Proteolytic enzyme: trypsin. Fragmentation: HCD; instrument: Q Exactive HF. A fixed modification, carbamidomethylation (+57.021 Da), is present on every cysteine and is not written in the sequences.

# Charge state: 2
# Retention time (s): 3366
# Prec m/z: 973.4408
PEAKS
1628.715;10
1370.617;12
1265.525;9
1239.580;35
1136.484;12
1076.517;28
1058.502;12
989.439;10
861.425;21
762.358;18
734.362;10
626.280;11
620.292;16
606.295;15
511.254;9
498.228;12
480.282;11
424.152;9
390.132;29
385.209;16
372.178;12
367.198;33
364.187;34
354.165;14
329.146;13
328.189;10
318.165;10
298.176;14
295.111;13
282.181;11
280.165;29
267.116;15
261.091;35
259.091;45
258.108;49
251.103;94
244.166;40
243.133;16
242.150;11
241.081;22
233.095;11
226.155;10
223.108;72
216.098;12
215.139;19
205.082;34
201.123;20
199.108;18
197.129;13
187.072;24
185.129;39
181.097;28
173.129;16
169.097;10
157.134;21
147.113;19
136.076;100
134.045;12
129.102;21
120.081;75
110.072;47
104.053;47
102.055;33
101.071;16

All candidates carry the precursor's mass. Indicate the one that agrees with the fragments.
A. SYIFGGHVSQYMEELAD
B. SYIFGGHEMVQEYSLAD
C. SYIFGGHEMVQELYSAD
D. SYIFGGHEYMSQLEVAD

A fits best. The counts of b and y ions that match are 13 for A, 8 for B, 6 for C and 6 for D.

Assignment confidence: 90%
Fragment ions:
101.07 imm(Q)
102.06 imm(E)
104.05 imm(M)
110.07 imm(H)
120.08 imm(F)
134.05 y1
136.08 imm(Y)
157.13 int(LA-CO)
185.13 int(LA)
187.07 y2-H2O
205.08 y2
215.14 int(EL-CO)
216.10 int(SQ)
223.11 a2
233.10 b2-H2O
241.08 int(EE-H2O)
243.13 int(EL)
251.10 b2
259.09 int(EE)
261.09 int(ME)
267.12 int(YM-CO)
295.11 int(YM)
318.17 y3
354.17 int(EEL-H2O)
364.19 b3
372.18 int(EEL)
390.13 int(MEE)
424.15 int(YME)
511.25 b4
620.29 b11^2
734.36 a7
762.36 b7
861.43 b8
1058.50 b10-H2O
1076.52 b10
1239.58 b11
1370.62 b12
1628.72 b14